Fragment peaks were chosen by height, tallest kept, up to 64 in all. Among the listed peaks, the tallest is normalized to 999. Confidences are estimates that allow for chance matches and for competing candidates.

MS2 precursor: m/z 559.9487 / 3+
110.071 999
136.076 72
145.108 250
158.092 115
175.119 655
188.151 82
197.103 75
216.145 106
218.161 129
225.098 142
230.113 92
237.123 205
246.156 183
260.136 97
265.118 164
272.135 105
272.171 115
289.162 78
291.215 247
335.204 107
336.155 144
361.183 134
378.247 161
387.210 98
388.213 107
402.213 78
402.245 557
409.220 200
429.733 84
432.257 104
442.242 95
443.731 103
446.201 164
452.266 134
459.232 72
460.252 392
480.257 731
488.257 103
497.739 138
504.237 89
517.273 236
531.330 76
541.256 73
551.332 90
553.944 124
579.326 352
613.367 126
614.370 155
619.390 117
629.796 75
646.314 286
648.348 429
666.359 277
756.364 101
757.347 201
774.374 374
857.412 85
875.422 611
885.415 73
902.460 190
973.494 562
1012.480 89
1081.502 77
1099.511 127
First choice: (itraq4)-TYAVSHTQEDLNR (99%)
PTMs: an iTRAQ 4-plex tag on the N-terminus; Chemical formula: C68[13C]3H112N21[15N]O25; Cleavages seen: 12 of 12; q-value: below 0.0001; Observed mass: 1676.824 Da; Order taken from the database: none
Peaks accounted for:
y1	175.119
y2	289.162
y3	402.245
y4	517.273
y5	646.314
y6	774.374
y7	875.422
y8	1012.480
y9	1099.511
b1	246.156
b2	409.220
b3	480.257
b4	579.326
b5	666.359
b6++	402.213
y1-NH3	158.092
y2-NH3	272.135
y6-H2O	756.364
y6-NH3	757.347
y7-H2O	857.412
y8-H2O++	497.739
y9-H2O	1081.502
y9-H2O++	541.256
b5-H2O	648.348
b7-H2O++	443.731
b10-H2O++	629.796
a1	218.161
a3	452.266
a4	551.332
precursor-H2O+++	553.944
int. SH-CO	197.103
int. SH	225.098
int. TQ	230.113
H immonium	110.071
Y immonium	136.076
cleaved tag	145.108

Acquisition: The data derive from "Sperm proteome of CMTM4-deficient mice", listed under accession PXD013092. In terms of species, the sample is from Mus musculus. Sample details: material: sperm; itraq mix: Cmtm4 knockout and wild type. The digest was prepared with trypsin. Mass spectrometer: Q Exactive.